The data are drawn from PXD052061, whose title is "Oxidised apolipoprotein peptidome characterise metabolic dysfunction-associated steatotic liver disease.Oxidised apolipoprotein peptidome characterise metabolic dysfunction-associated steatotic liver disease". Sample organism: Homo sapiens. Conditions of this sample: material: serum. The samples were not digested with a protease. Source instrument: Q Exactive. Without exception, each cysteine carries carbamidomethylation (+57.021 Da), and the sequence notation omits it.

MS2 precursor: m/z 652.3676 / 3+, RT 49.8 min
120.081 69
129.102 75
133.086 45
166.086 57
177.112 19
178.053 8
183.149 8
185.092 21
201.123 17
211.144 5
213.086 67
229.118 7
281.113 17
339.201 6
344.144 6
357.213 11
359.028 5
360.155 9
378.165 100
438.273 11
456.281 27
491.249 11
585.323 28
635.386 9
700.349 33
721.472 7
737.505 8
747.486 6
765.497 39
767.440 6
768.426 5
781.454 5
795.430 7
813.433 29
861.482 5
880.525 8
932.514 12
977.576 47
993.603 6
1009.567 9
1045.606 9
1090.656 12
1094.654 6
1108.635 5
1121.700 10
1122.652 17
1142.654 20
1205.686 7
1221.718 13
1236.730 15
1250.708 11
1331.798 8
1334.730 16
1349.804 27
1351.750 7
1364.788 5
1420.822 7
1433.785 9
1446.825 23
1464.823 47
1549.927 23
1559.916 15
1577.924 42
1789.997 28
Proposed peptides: {"DLKVEDIPLARITLPDF": "secure"}
Mods: none
Chemical formula: C90H147N21O27
Calculated monoisotopic mass: 1954.0775 Da
Matched intensity: 59%
Bonds covered: 14 of 16
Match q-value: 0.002
Source protein: Apolipoprotein B-100 (APOB, P04114)
Order not fixed by the main ion series: D1-L2, I12-T13
Peak annotations:
- 166.086: y1
- 281.113: y2
- 378.165: y3
- 491.249: y4
- 861.482: y7
- 932.514: y8
- 1045.606: y9
- 1142.654: y10
- 229.118: b2
- 357.213: b3
- 456.281: b4
- 585.323: b5
- 700.349: b6
- 813.433: b7
- 1250.708: b11
- 1577.924: b14
- 1789.997: b16
- 360.155: y3-H2O
- 339.201: b3-H2O
- 438.273: b4-H2O
- 795.430: b7-H2O
- 1446.825: b13-H2O
- 1559.916: b14-H2O
- 201.123: a2
- 1549.927: a14
- 183.149: int IP-CO
- 185.092: int PD-CO
- 211.144: int IP
- 213.086: int PD
- 344.144: int VED
- 120.081: imm F